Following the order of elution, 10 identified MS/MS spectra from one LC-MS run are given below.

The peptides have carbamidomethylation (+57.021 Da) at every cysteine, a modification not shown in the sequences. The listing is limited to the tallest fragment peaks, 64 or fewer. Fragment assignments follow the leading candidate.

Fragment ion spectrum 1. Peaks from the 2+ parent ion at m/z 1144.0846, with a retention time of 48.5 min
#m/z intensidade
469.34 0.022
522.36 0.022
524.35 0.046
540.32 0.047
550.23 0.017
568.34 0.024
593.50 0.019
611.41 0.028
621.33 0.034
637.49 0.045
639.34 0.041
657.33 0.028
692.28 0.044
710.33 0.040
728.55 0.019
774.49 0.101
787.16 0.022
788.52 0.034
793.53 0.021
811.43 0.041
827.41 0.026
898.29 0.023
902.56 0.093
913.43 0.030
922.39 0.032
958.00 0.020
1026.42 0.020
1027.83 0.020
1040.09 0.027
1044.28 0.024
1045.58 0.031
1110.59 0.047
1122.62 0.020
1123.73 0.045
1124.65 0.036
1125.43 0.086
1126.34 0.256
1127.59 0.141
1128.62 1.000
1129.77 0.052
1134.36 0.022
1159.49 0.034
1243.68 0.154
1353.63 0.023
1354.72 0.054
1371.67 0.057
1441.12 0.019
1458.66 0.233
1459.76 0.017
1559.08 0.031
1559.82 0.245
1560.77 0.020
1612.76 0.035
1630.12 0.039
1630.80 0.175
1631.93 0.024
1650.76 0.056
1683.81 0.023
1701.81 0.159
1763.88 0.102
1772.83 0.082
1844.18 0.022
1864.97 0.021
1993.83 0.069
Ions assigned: y9 at 1128.62, y13 at 1559.82, y12 at 1458.66, y14 at 1630.80, y15 at 1701.81, y10 at 1243.68, b18 at 1763.88, y6 at 774.49, y7 at 902.56, y16 at 1772.83, b20 at 1993.83, y11 at 1371.67, b17 at 1650.76, y11-NH3 at 1354.72, y9 iso1 at 1129.77, y9-H2O at 1110.59, y4 at 524.35, y5 at 637.49, b10-H2O at 811.43, b8-H2O at 639.34, b9-H2O at 710.33, y14-H2O at 1612.76, b13 at 1159.49, y17^2 at 922.39, y17-H2O^2 at 913.43, b8 at 657.33, y20^2 at 1044.28, b7-H2O at 568.34, y14 iso1 at 1631.93, y11-H2O at 1353.63, y15-H2O at 1683.81, b19 at 1864.97, y13 iso1 at 1560.77, b9 at 728.55, y12 iso1 at 1459.76
Peptide call: VTTAAAAAATSQDPEQHLTELR[Label:13C(6)] (confidence 0.99)
Formula: C89[13C]6H157N29O36; From protein: COP9 signalosome complex subunit 7a (Cops7a, Q9CZ04)

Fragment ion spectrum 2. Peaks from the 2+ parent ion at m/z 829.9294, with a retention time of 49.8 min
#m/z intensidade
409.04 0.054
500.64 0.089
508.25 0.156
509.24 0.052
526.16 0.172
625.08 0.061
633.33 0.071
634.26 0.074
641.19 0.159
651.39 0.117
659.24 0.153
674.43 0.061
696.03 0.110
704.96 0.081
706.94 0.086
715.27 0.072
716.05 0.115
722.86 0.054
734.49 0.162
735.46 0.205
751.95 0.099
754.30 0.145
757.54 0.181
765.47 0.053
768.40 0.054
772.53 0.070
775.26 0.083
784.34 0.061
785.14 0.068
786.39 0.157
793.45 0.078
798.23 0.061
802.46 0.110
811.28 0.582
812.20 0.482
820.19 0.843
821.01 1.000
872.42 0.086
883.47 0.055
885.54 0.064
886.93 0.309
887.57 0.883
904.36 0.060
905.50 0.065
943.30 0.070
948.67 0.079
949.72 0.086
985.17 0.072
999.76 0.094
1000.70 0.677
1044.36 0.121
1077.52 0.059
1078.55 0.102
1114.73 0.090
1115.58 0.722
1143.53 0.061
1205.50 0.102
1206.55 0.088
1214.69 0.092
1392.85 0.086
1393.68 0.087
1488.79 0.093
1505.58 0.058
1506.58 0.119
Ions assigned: p-H2O^2 at 821.01, y7 at 887.57, y9 at 1115.58, y8 at 1000.70, b5-H2O at 526.16, b6-H2O at 641.19, b6 at 659.24, b7-H2O at 754.30, b13 at 1506.58, y11^2 at 651.39, y12^2 at 716.05, b13-H2O at 1488.79, y10 at 1214.69, y8^2 at 500.64, b12 at 1393.68, y12-H2O^2 at 706.94, b10 at 1143.53, y13^2 at 765.47
Peptide call: EVESVDLPNCHLIK[Label:13C(6)] (confidence 0.99)
Formula: C65[13C]6H117N19O24S; From protein: Serum paraoxonase/arylesterase 2 (Pon2, Q62086)

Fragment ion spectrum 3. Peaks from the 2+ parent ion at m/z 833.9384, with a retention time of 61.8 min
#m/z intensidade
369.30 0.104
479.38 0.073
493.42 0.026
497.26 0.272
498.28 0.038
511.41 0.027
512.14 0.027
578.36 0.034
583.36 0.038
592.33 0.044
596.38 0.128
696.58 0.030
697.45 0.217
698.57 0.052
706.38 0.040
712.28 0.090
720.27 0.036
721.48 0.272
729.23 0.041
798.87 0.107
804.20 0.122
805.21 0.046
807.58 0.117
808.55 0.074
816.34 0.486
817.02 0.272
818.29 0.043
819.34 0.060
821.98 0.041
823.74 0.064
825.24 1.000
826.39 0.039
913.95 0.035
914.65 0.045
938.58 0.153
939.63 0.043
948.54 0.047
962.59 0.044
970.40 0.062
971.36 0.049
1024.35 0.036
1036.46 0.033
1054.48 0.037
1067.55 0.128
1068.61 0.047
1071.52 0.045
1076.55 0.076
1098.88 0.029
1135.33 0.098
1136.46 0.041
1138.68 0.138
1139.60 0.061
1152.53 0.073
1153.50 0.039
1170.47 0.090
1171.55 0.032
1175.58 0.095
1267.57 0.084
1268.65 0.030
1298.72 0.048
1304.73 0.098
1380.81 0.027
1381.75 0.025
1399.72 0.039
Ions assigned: p-H2O^2 at 825.24, y4 at 497.26, y6 at 697.45, y8 at 938.58, y10 at 1138.68, y5 at 596.38, y9 at 1067.55, y7-H2O at 807.58, y3 at 369.30, b11 at 1170.47, b7-NH3 at 712.28, y11 at 1267.57, y4-H2O at 479.38, b11-H2O at 1152.53, b9 at 970.40, y10 iso1 at 1139.60, y6 iso1 at 698.57, b12 at 1298.72, y9 iso1 at 1068.61, b10 at 1071.52, y8 iso1 at 939.63, b7 at 729.23, b13 at 1399.72, b6-NH3 at 583.36, y4 iso1 at 498.28, b10-NH3 at 1054.48, y5-H2O at 578.36, b11 iso1 at 1171.55, y11 iso1 at 1268.65, b5-NH3 at 512.14, y12 at 1380.81, b5-H2O at 511.41
Peptide call: QSALEAELQTVQTSR[Label:13C(6)] (confidence 0.99)
Formula: C62[13C]6H117N21O27; From protein: Utrophin (Utrn, E9Q6R7)

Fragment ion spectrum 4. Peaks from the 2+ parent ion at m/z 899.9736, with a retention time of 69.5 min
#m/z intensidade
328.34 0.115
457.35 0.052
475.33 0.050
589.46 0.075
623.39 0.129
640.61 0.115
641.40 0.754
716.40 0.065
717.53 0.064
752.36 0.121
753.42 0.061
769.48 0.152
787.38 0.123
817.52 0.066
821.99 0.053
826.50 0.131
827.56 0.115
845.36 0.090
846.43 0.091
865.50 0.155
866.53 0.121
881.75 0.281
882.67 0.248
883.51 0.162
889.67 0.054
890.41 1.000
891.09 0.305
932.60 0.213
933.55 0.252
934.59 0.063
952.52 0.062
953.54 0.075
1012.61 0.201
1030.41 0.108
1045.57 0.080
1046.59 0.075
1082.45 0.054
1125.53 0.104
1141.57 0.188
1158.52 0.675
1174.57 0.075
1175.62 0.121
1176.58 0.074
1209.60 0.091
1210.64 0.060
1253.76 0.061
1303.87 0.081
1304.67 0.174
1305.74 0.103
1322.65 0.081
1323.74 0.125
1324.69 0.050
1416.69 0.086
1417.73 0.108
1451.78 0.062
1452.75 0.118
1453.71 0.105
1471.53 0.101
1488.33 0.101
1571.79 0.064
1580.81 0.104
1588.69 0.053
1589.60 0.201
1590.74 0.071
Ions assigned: y5 at 641.40, b10 at 1158.52, p-H2O^2 at 891.09, y8 or b9-H2O at 1012.61, b10-NH3 at 1141.57, y7-H2O at 865.50, y6 at 769.48, y5-H2O at 623.39, b7 at 787.38, y6-NH3 at 752.36, y2 at 328.34, b9 at 1030.41, y9 at 1125.53, y11 at 1416.69, y10 at 1253.76, y6-NH3 iso1 at 753.42, y3 at 457.35
Peptide call: GLIVYQLENQPSEFR[Label:13C(6)] (confidence 0.99)
Formula: C75[13C]6H125N21O25

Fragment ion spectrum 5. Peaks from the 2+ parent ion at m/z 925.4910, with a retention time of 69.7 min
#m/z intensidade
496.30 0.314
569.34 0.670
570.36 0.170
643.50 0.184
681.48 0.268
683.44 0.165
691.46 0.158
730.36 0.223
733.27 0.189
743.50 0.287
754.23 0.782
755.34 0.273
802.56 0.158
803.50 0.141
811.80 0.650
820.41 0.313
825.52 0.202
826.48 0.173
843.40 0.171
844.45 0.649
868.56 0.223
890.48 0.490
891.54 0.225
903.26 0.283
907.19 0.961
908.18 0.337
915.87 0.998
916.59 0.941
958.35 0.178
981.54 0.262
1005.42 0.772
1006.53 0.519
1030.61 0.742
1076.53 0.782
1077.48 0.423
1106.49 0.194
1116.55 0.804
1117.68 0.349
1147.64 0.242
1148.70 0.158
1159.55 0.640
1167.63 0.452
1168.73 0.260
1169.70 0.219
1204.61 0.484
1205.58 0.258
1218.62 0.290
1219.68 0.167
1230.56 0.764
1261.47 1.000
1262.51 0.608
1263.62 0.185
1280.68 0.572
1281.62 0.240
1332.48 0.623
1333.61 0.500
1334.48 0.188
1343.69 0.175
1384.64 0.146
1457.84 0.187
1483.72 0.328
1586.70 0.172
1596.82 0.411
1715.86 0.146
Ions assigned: p-H2O^2 at 916.59, y10 at 1230.56, y8 at 1030.61, y7 at 844.45, y9 at 1159.55, b13 at 1596.82, b12 at 1483.72, b7 at 820.41, y6 at 681.48, y12 at 1457.84, y11 at 1343.69, y13 at 1586.70, b6 at 691.46, y14 at 1715.86, b11 at 1384.64
Peptide call: K[Label:13C(6)]EENLAEWYSQVITK[Label:13C(6)] (confidence 0.99)
Formula: C71[13C]12H128N20O27; From protein: Bifunctional glutamate/proline--tRNA ligase (Eprs1, Q8CGC7)

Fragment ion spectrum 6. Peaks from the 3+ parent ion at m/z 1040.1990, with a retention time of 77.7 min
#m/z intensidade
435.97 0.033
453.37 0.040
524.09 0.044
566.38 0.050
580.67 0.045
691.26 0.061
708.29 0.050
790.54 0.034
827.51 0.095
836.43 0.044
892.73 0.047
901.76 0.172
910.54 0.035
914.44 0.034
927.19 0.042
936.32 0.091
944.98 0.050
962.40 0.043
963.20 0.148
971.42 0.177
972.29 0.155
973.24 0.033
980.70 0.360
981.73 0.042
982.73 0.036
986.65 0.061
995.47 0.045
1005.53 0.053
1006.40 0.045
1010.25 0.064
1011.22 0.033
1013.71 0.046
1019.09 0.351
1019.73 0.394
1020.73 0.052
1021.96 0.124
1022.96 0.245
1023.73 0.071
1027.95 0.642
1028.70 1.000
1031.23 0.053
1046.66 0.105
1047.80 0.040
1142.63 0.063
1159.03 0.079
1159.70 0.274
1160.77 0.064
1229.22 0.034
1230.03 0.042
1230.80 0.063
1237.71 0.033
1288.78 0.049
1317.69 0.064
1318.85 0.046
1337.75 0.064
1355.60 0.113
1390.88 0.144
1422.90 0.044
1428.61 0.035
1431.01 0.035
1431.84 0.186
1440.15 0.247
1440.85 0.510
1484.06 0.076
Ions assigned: b19-H2O^2 at 1027.95, b18^2 at 980.70, y11 at 1159.70, b27^2 at 1440.15, b18-H2O^2 at 971.42, b16^2 at 901.76, b26^2 at 1390.88, b25^2 at 1355.60, y10 at 1046.66, b17-H2O^2 or b17-NH3^2 at 936.32, y25^2 at 1337.75, y11 iso1 at 1160.77, y13 at 1317.69, y12 at 1230.80, b17^2 at 944.98, y13 iso1 at 1318.85, y8 at 836.43, y10 iso1 at 1047.80, b12 at 1428.61, y23^2 at 1237.71
Peptide call: EVESVTPEHCIFASNTSALPINQIAAVSK[Label:13C(6)] (confidence 0.90)
Formula: C129[13C]6H218N36O46S; From protein: Trifunctional enzyme subunit alpha, mitochondrial (Hadha, Q8BMS1)

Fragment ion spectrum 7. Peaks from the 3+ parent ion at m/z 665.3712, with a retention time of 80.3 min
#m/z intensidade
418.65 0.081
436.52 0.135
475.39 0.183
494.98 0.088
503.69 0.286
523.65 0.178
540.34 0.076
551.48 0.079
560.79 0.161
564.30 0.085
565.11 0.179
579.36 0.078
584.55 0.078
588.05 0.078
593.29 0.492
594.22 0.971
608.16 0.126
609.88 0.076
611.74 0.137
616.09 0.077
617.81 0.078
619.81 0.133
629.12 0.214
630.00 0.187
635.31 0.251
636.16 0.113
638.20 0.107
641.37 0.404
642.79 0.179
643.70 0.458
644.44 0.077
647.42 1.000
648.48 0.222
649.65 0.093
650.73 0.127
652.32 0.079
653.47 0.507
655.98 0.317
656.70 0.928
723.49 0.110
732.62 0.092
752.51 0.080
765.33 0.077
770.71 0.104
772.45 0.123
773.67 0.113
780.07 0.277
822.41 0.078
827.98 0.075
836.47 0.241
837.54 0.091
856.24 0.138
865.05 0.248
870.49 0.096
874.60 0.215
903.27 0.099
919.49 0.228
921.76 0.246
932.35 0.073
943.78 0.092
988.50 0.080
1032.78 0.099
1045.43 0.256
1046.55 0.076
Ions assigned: y13^2 at 643.70, b11^2 at 503.69, b16^2 at 780.07, b19^2 at 921.76, b9 at 836.47, y8 at 874.60, b10^2 at 475.39, y10^2 at 523.65, b12^2 at 560.79, y4 at 436.52, b15^2 at 723.49, b9 iso1 at 837.54, y9^2 or b11-H2O^2 at 494.98, y9 or b11-H2O at 988.50, b8 at 765.33
Peptide call: HEAGEALGAIGNPEVLGLLK[Label:13C(6)] (confidence 0.99)
Formula: C82[13C]6H146N24O28; From protein: Deoxyhypusine hydroxylase (Dohh, Q99LN9)

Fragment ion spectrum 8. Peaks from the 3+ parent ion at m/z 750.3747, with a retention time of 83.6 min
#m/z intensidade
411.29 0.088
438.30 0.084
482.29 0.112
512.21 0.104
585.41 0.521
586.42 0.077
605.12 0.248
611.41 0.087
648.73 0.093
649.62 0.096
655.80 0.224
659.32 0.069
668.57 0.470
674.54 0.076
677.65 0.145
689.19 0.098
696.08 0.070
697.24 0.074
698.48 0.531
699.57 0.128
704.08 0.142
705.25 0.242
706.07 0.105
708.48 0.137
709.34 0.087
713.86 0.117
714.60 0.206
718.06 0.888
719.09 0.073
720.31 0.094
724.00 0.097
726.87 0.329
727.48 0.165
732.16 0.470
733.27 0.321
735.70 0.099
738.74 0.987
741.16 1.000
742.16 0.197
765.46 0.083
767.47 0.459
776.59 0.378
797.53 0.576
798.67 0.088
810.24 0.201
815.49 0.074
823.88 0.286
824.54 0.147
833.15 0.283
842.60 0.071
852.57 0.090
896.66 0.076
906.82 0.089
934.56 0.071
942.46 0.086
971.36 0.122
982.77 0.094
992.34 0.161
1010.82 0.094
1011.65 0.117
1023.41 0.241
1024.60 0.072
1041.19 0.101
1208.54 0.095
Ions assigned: b12-H2O^2 at 718.06, y6 at 797.53, y5 at 698.48, y4 at 585.41, b11-H2O^2 at 668.57, b13-H2O^2 at 767.47, b13^2 at 776.59, b12^2 at 726.87, b14^2 at 833.15, y10^2 at 605.12, b8-H2O at 1023.41, y16^2 at 992.34, b11^2 at 677.65, y5 iso1 at 699.57, b16^2 at 971.36, y10 at 1208.54, y8 at 1010.82, b15^2 at 906.82, y6 iso1 at 798.67, b10-H2O^2 at 611.41, y3 at 438.30, y4 iso1 at 586.42, y7 at 896.66, b8-H2O iso1 at 1024.60, y15^2 at 934.56, b5-NH3 at 659.32
Peptide call: EHDFFHLDPTNVVLFEQR[Label:13C(6)] (confidence 0.99)
Formula: C97[13C]6H147N27O30; From protein: UDP-N-acetylhexosamine pyrophosphorylase-like protein 1 (Uap1l1, Q3TW96)

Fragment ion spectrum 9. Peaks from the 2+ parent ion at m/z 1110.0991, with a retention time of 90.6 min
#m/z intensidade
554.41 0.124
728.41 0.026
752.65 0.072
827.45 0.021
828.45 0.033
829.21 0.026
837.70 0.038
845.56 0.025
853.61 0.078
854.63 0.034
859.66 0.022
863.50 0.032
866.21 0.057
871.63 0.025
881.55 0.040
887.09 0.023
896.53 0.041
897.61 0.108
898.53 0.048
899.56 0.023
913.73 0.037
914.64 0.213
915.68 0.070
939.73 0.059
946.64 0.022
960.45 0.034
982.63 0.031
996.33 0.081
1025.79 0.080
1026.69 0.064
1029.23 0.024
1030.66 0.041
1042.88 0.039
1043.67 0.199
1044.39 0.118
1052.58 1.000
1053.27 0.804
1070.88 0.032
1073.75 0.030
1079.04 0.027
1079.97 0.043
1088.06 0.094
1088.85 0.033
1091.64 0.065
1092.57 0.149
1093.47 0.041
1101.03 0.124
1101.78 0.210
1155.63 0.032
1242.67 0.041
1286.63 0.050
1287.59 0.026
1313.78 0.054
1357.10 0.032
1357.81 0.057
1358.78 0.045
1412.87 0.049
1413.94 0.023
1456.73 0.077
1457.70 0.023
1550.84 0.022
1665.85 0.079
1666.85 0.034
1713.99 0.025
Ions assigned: y18^2 at 1052.58, y7 at 914.64, y8 at 1043.67, p-H2O^2 at 1101.03, y4 at 554.41, y7-NH3 at 897.61, y17^2 at 996.33, y8-H2O at 1025.79, b15 at 1665.85, y12-NH3 at 1456.73, y7 iso1 at 915.68, y16^2 at 939.73, y11-NH3 at 1357.81, y15^2 at 866.21, y10-NH3 at 1286.63, y11-NH3 iso1 at 1358.78, y7-H2O at 896.53, y14^2 at 837.70, b15 iso1 at 1666.85, y9-NH3 at 1155.63, b7-H2O at 728.41, b8 at 845.56, y15-NH3 at 1713.99, y12-NH3 iso1 at 1457.70, b8-H2O at 827.45
Peptide call: DLLFGSIVAMEEPTR[Label:13C(6)]PIYR[Label:13C(6)] (confidence 0.99)
Formula: C88[13C]12H159N25O29S; From protein: Chondroitin sulfate proteoglycan 4 (Cspg4, Q8VHY0)

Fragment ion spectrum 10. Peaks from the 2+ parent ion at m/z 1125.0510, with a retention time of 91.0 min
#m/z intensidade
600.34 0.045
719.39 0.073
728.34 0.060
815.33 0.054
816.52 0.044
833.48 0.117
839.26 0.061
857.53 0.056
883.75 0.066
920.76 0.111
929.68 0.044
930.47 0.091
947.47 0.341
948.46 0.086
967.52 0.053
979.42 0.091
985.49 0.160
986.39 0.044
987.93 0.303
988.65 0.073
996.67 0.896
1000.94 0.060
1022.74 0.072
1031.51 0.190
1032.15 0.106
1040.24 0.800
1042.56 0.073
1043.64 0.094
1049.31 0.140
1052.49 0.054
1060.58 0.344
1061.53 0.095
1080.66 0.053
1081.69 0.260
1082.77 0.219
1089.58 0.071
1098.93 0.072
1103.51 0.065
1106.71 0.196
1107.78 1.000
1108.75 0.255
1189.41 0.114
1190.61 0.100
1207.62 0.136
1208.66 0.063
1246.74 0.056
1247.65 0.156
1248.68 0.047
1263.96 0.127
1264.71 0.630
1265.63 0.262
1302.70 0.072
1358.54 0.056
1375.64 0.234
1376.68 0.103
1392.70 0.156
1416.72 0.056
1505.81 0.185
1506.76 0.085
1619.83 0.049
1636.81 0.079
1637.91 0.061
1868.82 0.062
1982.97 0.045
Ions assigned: y17^2 at 996.67, y18^2 at 1040.24, y11 at 1264.71, y9 at 1060.58, y8 at 947.47, y11 iso1 at 1265.63, y12-NH3 at 1375.64, y13 at 1505.81, b9 at 985.49, y11-NH3 at 1247.65, y12 at 1392.70, b19^2 at 1049.31, y10 at 1207.62, y7 at 833.48, y12-NH3 iso1 at 1376.68, y9 iso1 at 1061.53, y9-NH3 at 1043.64, y8-NH3 at 930.47, y8 iso1 at 948.46, y13 iso1 at 1506.76, y14 at 1636.81, y6 at 719.39, b12 at 1302.70, y19^2 at 1089.58, y15^2 at 883.75, y10 iso1 at 1208.66, b17 at 1868.82, y14 iso1 at 1637.91, y11-H2O at 1246.74, b8 at 857.53, b13 at 1416.72, y19-H2O^2 at 1080.66, b9-H2O at 967.52, y14-NH3 at 1619.83, y11-NH3 iso1 at 1248.68, b9 iso1 at 986.39
Peptide call: AVSPEEMLQGFLNNNSHLDK[Label:13C(6)] (confidence 0.99)
Formula: C90[13C]6H151N27O33S; From protein: Serine hydrolase-like protein (Serhl, Q9EPB5)

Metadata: The origin of the sample is Mus musculus. The sample: strain: TtT/GF; material: cultured cells; silac mix: vehicle (light) and SB431542 TGFβ receptor I inhibitor (heavy); fraction: fraction 4. Proteins were proteolysed with trypsin. Recorded on LTQ Orbitrap. Fragments were measured at unit resolution, so match them within 0.5 m/z.